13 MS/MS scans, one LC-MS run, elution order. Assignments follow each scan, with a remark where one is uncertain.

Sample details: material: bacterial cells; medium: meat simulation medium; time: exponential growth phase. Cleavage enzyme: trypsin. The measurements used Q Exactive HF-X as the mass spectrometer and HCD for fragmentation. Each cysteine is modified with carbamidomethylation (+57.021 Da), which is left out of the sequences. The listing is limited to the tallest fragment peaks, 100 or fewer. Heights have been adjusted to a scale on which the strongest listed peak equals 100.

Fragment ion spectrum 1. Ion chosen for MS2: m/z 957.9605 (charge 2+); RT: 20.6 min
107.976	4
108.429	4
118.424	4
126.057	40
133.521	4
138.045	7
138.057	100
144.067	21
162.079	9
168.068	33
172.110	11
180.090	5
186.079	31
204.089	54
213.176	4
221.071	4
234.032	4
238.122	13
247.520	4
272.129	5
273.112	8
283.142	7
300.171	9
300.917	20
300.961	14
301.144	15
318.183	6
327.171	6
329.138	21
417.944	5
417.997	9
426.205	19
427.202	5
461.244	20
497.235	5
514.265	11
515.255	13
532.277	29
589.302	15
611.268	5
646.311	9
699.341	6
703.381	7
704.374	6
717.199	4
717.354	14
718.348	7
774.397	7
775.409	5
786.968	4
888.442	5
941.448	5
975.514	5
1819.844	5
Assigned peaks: no ion series assigned
Candidate: no confident match

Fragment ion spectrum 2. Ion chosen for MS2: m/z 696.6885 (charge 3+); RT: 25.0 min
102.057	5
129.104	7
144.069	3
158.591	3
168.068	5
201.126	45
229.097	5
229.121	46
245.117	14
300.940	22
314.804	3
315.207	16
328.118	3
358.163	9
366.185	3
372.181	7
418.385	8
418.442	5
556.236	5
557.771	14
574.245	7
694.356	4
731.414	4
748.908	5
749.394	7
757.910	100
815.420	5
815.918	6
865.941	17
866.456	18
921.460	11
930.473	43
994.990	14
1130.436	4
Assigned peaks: 315.207: y3 | 731.414: y8 | 757.910: y16^2+ | 815.420: y17^2+ | 865.941: y18^2+ | 930.473: y19^2+ | 994.990: y20^2+ | 229.121: b2 | 358.163: b3 | 574.245: b5 | 129.104: y1-H2O | 748.908: y16-H2O^2+ | 749.394: y16-NH3^2+ | 921.460: y19-H2O^2+ | 556.236: b5-H2O | 201.126: a2 | 102.057: E immonium | 815.918: y17^2+ iso1
Candidate: VEETDPGIRGDTSSGGSKPAK 90%
Chemical formula: C85H142N26O35 | Calculated mass: 2087.0131 Da

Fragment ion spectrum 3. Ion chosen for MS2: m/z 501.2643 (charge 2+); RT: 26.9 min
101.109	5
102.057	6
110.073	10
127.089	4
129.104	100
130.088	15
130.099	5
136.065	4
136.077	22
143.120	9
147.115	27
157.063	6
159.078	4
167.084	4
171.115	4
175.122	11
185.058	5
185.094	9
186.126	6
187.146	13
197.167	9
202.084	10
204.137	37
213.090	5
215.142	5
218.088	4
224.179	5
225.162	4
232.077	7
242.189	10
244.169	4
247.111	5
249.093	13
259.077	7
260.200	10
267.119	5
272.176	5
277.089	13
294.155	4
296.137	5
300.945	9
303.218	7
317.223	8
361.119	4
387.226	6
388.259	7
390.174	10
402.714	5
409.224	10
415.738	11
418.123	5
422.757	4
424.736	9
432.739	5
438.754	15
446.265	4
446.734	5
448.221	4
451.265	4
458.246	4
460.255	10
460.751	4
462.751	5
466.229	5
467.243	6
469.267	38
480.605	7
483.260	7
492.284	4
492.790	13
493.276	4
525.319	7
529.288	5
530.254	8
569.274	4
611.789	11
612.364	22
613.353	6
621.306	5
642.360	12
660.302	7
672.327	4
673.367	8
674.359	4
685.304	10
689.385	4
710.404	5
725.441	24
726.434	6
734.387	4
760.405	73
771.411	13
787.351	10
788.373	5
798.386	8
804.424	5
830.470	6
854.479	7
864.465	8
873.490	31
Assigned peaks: 147.115: y1 | 204.137: y2 | 317.223: y3 | 388.259: y4 | 525.319: y5 | 612.364: y6 | 725.441: y7 | 854.479: y8 | 277.089: b2 | 390.174: b3 | 685.304: b6 | 798.386: b7 | 129.104: y1-H2O | 130.088: y1-NH3 | 186.126: y2-H2O | 213.090: b2-CH4SO | 259.077: b2-H2O | 621.306: b6-CH4SO | 734.387: b7-CH4SO | 249.093: a2 | 469.267: parent-CH4SO^2+ | 296.137: int(SHA) | 409.224: int(LSHA) | 101.109: K immonium | 102.057: E immonium | 110.073: H immonium
Candidate: M[+15.9949]ELSHAIGK 99%
Chemical formula: C42H72N12O14S | Calculated mass: 1000.5012 Da
Likely also present: KISGGVGVER (2+, m/z 501.30): 175.122: y1 | 242.189: b2 | 460.255: y4 | 673.367: y7 | 760.405: y8 | 873.490: y9

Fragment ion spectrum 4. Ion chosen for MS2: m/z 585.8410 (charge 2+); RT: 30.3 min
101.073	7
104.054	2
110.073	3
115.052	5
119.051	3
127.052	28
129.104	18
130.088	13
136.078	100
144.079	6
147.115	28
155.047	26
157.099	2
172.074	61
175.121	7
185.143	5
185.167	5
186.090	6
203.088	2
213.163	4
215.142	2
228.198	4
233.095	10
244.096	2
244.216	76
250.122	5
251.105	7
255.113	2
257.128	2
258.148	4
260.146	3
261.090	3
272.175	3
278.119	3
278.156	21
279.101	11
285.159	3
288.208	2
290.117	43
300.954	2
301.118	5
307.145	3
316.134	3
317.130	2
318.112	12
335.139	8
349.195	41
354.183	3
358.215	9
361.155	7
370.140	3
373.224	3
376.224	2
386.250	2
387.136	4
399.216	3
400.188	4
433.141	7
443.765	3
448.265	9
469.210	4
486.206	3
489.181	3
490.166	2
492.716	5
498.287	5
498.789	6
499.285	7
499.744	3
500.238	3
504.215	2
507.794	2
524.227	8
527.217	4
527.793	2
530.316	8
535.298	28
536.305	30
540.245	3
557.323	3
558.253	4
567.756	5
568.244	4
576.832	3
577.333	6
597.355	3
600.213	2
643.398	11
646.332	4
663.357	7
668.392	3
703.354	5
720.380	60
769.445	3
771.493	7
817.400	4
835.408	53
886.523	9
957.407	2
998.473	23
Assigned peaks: 175.121: y1 | 288.208: y2 | 530.316: y4 | 643.398: y5 | 771.493: y6 | 386.250: y6^2+ | 886.523: y7 | 443.765: y7^2+ | 507.794: y8^2+ | 536.305: y9^2+ | 157.099: b2 | 285.159: b3 | 400.188: b4 | 498.789: y8-H2O^2+ | 499.285: y8-NH3^2+ | 527.793: y9-NH3^2+ | 129.104: a2 | 576.832: parent-H2O^2+ | 577.333: parent-NH3^2+ | 101.073: Q immonium
Candidate: VGQDKLNQLR 90%
Chemical formula: C49H87N17O16 | Calculated mass: 1169.6517 Da

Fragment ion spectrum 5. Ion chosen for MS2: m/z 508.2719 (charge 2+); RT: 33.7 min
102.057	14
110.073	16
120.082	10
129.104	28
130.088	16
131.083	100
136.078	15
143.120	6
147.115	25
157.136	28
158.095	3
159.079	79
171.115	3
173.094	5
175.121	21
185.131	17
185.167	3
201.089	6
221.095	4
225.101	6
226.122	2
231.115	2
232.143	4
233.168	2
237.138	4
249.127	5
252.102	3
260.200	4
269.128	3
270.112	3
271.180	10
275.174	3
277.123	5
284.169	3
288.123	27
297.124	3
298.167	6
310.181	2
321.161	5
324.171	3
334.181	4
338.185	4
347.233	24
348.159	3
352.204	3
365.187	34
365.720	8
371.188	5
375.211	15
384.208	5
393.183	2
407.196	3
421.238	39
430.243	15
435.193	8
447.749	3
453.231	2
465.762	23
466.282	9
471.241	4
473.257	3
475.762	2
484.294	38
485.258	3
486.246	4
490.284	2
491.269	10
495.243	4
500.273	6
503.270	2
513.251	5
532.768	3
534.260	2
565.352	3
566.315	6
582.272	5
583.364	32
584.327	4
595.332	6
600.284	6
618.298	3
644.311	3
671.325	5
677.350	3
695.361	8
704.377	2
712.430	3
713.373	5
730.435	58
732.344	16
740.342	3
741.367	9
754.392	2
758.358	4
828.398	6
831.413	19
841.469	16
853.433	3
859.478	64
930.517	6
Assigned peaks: 147.115: y1 | 375.211: y3 | 503.270: y4 | 618.298: y5 | 732.344: y6 | 831.413: y7 | 185.131: b2 | 129.104: y1-H2O | 130.088: y1-NH3 | 485.258: y4-H2O | 486.246: y4-NH3 | 600.284: y5-H2O | 157.136: a2
Candidate: ALVNDQPMK 90%
Chemical formula: C43H74N12O14S | Calculated mass: 1014.5168 Da

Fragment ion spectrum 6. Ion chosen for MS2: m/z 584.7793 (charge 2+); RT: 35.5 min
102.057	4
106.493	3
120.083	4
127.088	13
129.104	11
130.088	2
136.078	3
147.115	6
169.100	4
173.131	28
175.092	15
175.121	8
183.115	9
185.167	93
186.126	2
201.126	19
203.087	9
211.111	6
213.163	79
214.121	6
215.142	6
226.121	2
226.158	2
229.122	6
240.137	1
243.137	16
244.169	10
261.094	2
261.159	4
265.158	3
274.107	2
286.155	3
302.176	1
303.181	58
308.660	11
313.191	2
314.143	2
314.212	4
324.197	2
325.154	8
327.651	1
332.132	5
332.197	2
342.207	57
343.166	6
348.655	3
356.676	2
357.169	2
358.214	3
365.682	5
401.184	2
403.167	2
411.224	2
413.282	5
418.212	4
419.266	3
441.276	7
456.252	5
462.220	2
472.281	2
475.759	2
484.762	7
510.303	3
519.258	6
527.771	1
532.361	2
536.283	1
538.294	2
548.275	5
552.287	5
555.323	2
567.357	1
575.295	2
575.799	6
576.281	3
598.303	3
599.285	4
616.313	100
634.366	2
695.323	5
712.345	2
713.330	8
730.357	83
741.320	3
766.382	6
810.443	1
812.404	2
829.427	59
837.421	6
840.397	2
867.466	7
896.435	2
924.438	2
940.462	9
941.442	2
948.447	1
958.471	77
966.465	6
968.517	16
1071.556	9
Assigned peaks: 147.115: y1 | 261.159: y2 | 332.197: y3 | 548.275: y5 | 766.382: y7 | 837.421: y8 | 966.465: y9 | 203.087: b2 | 332.132: b3 | 403.167: b4 | 129.104: y1-H2O | 130.088: y1-NH3 | 948.447: y9-H2O | 175.092: a2 | 102.057: E immonium | 120.083: F immonium
Candidate: AMEAAFSEANK 90%
Chemical formula: C49H77N13O18S | Calculated mass: 1167.5230 Da
Likely also present: SLTGDYLSGKK (2+, m/z 584.82): 201.126: b2 | 302.176: b3 | 419.266: y4 | 810.443: y7 | 867.466: y8 | 968.517: y9

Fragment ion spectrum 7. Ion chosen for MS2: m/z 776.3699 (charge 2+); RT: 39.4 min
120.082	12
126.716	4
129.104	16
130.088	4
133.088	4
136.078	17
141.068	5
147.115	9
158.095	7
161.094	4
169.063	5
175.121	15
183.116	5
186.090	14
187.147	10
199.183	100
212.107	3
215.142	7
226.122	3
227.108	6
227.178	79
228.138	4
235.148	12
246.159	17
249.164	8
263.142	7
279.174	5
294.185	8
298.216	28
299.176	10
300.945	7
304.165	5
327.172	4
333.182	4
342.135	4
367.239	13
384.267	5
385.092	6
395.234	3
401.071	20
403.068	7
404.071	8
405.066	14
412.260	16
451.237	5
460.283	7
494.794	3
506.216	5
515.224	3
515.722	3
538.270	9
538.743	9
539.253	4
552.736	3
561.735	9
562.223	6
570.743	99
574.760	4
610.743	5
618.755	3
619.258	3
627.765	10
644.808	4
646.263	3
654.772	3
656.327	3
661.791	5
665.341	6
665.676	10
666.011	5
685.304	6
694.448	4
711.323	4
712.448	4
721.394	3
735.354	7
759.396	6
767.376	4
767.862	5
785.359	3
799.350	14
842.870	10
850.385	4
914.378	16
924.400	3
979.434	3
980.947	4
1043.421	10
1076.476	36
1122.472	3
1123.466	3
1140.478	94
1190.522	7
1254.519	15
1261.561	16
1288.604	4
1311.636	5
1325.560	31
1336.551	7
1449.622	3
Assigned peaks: 175.121: y1 | 304.165: y2 | 451.237: y3 | 538.270: y4 | 685.304: y5 | 799.350: y6 | 914.378: y7 | 1043.421: y8 | 1140.478: y9 | 570.743: y9^2+ | 1254.519: y10 | 627.765: y10^2+ | 1325.560: y11 | 227.178: b2 | 298.216: b3 | 412.260: b4 | 158.095: y1-NH3 | 735.354: y6-CH4SO | 850.385: y7-CH4SO | 1076.476: y9-CH4SO | 1122.472: y9-H2O | 538.743: y9-CH4SO^2+ | 561.735: y9-H2O^2+ | 562.223: y9-NH3^2+ | 1190.522: y10-CH4SO | 618.755: y10-H2O^2+ | 619.258: y10-NH3^2+ | 1261.561: y11-CH4SO | 654.772: y11-NH3^2+ | 395.234: b4-NH3 | 199.183: a2 | 384.267: a4 | 767.862: parent-NH3^2+ | 186.090: int(AN) | 212.107: int(NP) | 227.108: int(PE) | 299.176: int(IAN) | 342.135: int(PED) | 120.082: F immonium | 1123.466: y9-H2O iso1
Candidate: LIANPEDNM[+15.9949]SFER 99%
Chemical formula: C65H102N18O24S | Calculated mass: 1550.7035 Da

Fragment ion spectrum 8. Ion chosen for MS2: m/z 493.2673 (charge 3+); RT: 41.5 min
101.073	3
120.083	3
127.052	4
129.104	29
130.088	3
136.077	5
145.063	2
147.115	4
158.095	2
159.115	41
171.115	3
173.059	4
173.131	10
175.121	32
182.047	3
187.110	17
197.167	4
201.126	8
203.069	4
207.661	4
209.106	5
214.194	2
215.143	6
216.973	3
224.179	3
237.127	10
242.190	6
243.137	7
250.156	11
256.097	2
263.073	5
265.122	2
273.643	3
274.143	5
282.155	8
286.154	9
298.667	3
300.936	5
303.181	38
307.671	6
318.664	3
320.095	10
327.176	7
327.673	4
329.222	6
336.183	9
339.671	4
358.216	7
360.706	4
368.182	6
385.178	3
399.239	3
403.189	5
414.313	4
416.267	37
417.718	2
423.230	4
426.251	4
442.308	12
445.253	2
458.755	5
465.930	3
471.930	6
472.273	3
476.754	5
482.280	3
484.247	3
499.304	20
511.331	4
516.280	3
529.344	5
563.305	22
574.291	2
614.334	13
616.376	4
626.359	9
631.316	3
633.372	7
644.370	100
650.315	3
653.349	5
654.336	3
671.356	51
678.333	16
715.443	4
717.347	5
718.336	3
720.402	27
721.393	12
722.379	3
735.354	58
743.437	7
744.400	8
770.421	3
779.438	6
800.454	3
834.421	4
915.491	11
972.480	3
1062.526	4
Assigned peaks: 175.121: y1 | 303.181: y2 | 416.267: y3 | 563.305: y4 | 282.155: y4^2+ | 678.333: y5 | 339.671: y5^2+ | 735.354: y6 | 368.182: y6^2+ | 834.421: y7 | 417.718: y7^2+ | 242.190: b2 | 329.222: b3 | 442.308: b4 | 529.344: b5 | 644.370: b6 | 743.437: b7 | 915.491: b9 | 1062.526: b10 | 158.095: y1-NH3 | 286.154: y2-NH3 | 399.239: y3-NH3 | 499.304: y4-CH4SO | 250.156: y4-CH4SO^2+ | 273.643: y4-NH3^2+ | 614.334: y5-CH4SO | 307.671: y5-CH4SO^2+ | 671.356: y6-CH4SO | 717.347: y6-H2O | 336.183: y6-CH4SO^2+ | 770.421: y7-CH4SO | 224.179: b2-H2O | 511.331: b5-H2O | 626.359: b6-H2O | 214.194: a2 | 414.313: a4 | 616.376: a6 | 715.443: a7 | 471.930: parent-CH4SO^3+ | 145.063: int(GD-CO) | 173.059: int(GD) | 173.131: int(LS-CO) | 201.126: int(LS) | 203.069: int(SD) | 263.073: int(DM[+15.9949]) | 320.095: int(GDM[+15.9949]) | 403.189: int(SISD) | 101.073: Q immonium
Candidate: KLSISDVGDM[+15.9949]IQR 99%
Chemical formula: C61H108N18O22S | Calculated mass: 1476.7606 Da

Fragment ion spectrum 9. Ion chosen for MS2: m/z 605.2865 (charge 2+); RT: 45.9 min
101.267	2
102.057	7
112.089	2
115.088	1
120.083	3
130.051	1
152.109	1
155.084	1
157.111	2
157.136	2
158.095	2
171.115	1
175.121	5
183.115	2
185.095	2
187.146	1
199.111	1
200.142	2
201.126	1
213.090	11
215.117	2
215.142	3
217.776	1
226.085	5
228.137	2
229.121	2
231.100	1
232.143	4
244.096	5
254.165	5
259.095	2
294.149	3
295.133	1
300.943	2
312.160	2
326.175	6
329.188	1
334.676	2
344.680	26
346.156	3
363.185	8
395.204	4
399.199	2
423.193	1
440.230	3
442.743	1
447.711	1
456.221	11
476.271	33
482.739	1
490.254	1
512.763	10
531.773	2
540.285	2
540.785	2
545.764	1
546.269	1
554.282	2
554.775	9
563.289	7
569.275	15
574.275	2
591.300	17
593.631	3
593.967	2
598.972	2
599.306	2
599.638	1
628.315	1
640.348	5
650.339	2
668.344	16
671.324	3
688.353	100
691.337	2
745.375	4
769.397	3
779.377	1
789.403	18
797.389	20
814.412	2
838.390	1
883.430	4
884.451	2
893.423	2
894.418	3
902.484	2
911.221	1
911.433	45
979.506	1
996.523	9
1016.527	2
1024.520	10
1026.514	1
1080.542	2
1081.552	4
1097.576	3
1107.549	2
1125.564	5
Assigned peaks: no ion series assigned
Candidate: none found

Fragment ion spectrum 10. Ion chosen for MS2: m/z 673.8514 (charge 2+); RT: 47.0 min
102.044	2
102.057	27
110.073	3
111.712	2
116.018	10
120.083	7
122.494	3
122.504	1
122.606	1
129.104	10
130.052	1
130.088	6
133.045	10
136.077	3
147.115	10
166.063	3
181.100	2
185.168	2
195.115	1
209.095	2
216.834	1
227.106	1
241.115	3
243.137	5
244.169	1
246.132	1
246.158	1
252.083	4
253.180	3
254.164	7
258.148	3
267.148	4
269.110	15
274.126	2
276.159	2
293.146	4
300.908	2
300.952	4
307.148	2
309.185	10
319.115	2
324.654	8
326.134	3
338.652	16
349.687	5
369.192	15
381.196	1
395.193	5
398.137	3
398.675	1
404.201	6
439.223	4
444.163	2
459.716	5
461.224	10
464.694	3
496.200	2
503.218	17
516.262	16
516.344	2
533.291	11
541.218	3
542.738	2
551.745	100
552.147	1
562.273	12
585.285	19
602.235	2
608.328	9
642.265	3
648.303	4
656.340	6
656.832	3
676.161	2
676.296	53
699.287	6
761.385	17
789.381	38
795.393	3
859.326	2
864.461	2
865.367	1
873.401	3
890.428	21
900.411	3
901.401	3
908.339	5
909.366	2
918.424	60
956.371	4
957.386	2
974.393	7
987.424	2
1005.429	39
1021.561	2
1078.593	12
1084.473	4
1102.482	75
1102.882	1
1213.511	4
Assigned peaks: 147.115: y1 | 276.159: y2 | 439.223: y3 | 1021.561: y8 | 1078.593: y9 | 608.328: y10^2+ | 269.110: b2 | 326.134: b3 | 795.393: b7 | 129.104: y1-H2O | 130.088: y1-NH3 | 258.148: y2-H2O | 241.115: a2 | 102.057: E immonium | 110.073: H immonium | 136.077: Y immonium
Candidate: MHGLENLLYEK 90%
Chemical formula: C60H95N15O18S | Calculated mass: 1345.6700 Da

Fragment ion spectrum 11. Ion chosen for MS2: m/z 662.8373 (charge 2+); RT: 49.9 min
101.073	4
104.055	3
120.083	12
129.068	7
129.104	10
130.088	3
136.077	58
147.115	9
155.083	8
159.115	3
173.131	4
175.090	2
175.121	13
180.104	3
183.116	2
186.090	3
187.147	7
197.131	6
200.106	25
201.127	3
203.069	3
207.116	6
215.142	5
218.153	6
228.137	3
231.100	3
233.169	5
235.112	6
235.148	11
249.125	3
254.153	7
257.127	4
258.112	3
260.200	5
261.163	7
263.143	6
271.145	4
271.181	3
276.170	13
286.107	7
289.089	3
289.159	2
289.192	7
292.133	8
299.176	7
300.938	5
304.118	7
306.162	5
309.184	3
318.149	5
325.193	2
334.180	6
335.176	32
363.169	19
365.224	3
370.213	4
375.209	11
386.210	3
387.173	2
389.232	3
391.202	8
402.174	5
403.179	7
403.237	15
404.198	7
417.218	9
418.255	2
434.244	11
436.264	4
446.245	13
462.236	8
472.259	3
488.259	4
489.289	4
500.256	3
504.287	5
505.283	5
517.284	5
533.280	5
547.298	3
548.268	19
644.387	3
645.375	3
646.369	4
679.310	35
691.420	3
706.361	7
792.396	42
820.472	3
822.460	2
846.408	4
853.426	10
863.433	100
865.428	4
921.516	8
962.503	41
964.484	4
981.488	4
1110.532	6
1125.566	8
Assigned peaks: 175.121: y1 | 306.162: y2 | 548.268: y4 | 679.310: y5 | 792.396: y6 | 863.433: y7 | 962.503: y8 | 1125.566: y9 | 129.068: b2 | 200.106: b3 | 363.169: b4 | 462.236: b5 | 533.280: b6 | 646.369: b7 | 846.408: y7-NH3 | 101.073: a2 | 335.176: a4 | 434.244: a5 | 505.283: a6 | 207.116: int(AY-CO) | 235.112: int(AY) | 235.148: int(YV-CO) | 263.143: int(YV) | 292.133: int(GAY) | 334.180: int(AYV) | 391.202: int(GAYV) | 104.055: M immonium | 136.077: Y immonium
Candidate: AGAYVALMNQMR 99%
Chemical formula: C56H93N17O16S2 | Calculated mass: 1323.6428 Da

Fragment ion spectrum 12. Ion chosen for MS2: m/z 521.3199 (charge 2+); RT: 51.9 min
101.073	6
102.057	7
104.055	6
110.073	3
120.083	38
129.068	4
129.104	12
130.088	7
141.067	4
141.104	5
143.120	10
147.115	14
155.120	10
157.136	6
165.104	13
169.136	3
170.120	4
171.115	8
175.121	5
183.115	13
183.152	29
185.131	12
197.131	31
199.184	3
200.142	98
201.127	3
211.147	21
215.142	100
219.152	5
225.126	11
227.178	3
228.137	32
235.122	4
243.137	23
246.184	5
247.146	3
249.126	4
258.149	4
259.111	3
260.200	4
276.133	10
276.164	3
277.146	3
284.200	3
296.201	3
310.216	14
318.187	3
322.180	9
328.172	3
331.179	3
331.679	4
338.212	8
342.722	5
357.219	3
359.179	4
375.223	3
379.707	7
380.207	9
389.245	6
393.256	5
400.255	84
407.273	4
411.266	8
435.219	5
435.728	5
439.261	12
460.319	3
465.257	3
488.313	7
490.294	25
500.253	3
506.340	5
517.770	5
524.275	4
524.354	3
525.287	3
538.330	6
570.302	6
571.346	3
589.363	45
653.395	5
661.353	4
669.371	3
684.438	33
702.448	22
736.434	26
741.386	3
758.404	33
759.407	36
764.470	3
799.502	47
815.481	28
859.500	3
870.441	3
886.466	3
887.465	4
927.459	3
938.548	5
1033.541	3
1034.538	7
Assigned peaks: 147.115: y1 | 389.245: y3 | 490.294: y4 | 589.363: y5 | 702.448: y6 | 799.502: y7 | 400.255: y7^2+ | 243.137: b2 | 653.395: b6 | 129.104: y1-H2O | 130.088: y1-NH3 | 258.149: y2-H2O | 571.346: y5-H2O | 684.438: y6-H2O | 342.722: y6-H2O^2+ | 225.126: b2-H2O | 322.180: b3-H2O | 102.057: a1 | 215.142: a2 | 310.216: int(PLV) | 411.266: int(PLVT) | 524.354: int(PLVTL)
Candidate: ELPLVTLEK 95%
Chemical formula: C48H84N10O15 | Calculated mass: 1040.6118 Da
Likely also present: EIIAVFQPHTFTR (3+, m/z 520.29): 175.121: y1 | 661.353: y5 | 758.404: y6 | 886.466: y7 | 1033.541: y8

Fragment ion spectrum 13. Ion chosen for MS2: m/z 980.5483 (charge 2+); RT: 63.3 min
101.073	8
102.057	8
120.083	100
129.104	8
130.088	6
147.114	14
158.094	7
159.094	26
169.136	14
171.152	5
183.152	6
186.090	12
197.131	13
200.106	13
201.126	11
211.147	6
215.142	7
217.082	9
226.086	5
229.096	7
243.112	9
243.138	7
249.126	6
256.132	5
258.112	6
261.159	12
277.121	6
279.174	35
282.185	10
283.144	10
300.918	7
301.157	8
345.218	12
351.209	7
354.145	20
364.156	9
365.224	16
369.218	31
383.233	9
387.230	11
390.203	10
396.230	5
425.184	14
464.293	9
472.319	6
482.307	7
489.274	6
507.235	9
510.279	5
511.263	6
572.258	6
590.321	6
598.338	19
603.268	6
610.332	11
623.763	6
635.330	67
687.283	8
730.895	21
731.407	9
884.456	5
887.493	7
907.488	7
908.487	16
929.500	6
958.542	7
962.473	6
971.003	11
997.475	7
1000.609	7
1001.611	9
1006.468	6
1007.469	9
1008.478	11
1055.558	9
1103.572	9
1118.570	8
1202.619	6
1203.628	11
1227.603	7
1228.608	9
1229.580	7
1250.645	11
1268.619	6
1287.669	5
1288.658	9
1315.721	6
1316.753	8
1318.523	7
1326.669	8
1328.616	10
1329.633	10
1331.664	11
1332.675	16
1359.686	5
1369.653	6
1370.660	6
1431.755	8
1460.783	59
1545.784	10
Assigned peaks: 147.114: y1 | 1103.572: y10 | 1250.645: y11 | 1460.783: y13 | 730.895: y13^2+ | 201.126: b2 | 387.230: b4 | 129.104: y1-H2O | 130.088: y1-NH3 | 282.185: b3-H2O | 369.218: b4-H2O | 482.307: b5-H2O | 102.057: E immonium | 120.083: F immonium
Candidate: ISVSLPLFDETNAALLEK 90%
Chemical formula: C89H146N20O29 | Calculated mass: 1959.0565 Da